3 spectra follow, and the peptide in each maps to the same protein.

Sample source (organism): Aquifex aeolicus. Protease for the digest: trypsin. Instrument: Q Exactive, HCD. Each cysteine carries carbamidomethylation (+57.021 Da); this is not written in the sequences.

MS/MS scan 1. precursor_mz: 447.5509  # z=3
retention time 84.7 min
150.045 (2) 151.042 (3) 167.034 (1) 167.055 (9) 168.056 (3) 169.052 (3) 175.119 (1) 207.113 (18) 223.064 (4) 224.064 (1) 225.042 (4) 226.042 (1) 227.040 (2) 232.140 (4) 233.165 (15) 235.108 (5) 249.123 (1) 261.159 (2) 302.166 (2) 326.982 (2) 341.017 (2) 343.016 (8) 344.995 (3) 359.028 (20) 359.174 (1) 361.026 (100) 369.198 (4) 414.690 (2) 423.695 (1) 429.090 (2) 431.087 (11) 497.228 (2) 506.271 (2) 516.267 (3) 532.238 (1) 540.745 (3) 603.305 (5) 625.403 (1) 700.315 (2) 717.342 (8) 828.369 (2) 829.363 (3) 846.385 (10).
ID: FISFENSFHGR (prob. 99%)
Ions assigned: 175.119 (y1), 232.140 (y2), 233.165 (a2), 261.159 (b2), 359.174 (y6 2+), 369.198 (y3), 414.690 (y7-H2O 2+), 423.695 (y7 2+), 497.228 (y8 2+), 516.267 (y4), 532.238 (y9-NH3 2+), 540.745 (y9 2+), 700.315 (y6-NH3), 717.342 (y6), 828.369 (y7-H2O), 829.363 (y7-NH3), 846.385 (y7)

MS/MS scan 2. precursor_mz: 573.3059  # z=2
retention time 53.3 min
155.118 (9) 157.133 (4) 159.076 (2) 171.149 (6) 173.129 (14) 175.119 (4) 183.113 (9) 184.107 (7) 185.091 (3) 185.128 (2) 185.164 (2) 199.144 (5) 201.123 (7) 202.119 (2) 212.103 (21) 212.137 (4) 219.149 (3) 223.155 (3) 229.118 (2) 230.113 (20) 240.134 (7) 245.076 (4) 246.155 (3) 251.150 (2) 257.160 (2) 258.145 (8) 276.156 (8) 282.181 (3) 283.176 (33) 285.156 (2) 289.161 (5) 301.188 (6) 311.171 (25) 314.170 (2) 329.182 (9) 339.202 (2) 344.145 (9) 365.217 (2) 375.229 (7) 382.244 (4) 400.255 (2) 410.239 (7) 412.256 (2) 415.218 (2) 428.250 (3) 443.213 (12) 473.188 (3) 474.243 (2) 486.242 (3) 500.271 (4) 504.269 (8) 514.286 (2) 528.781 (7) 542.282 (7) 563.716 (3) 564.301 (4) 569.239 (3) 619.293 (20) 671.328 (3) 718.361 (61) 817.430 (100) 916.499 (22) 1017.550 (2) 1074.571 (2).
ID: AGTVVVDEVEK (prob. 99%)
Ions assigned: 159.076 (int(GT)), 171.149 (int(VV-CO)), 173.129 (int(TV-CO)), 183.113 (int(TV-H2O)), 199.144 (int(VV)), 201.123 (int(TV)), 202.119 (a3), 212.103 (b3-H2O), 229.118 (int(EV)), 230.113 (b3), 245.076 (int(DE)), 258.145 (y2-H2O), 276.156 (y2), 301.188 (a4), 311.171 (b4-H2O), 314.170 (int(VVD)), 329.182 (b4), 344.145 (int(VDE)), 400.255 (a5), 410.239 (b5-H2O), 428.250 (b5), 443.213 (int(VVDE)), 473.188 (int(DEVE)), 500.271 (y9-H2O 2+), 504.269 (y4), 528.781 (y10-H2O 2+), 564.301 (prec-H2O 2+), 619.293 (y5), 718.361 (y6), 817.430 (y7), 916.499 (y8), 1017.550 (y9), 1074.571 (y10)

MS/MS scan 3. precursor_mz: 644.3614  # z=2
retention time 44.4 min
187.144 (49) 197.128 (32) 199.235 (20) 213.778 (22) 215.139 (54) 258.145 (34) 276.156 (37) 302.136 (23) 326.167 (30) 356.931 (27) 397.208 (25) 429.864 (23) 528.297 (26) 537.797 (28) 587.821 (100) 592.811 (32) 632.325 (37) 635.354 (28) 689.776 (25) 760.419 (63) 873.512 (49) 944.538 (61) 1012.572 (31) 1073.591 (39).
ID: LTEALKEQVEK (prob. 99%)
Ions assigned: 187.144 (a2), 197.128 (b2-H2O), 215.139 (b2), 258.145 (y2-H2O), 276.156 (y2), 302.136 (int(TEA)), 326.167 (b3-H2O), 397.208 (b4-H2O), 528.297 (b5), 587.821 (y10 2+), 632.325 (y5), 635.354 (prec-H2O 2+), 760.419 (y6), 873.512 (y7), 944.538 (y8), 1012.572 (b9), 1073.591 (y9)

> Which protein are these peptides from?
Acetylornithine aminotransferase (argD, O66442).

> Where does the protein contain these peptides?
LTEALKEQVEK (50-60), FISFENSFHGR (121-131), AGTVVVDEVEK (281-291).

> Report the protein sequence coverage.
33/376 residues (9%).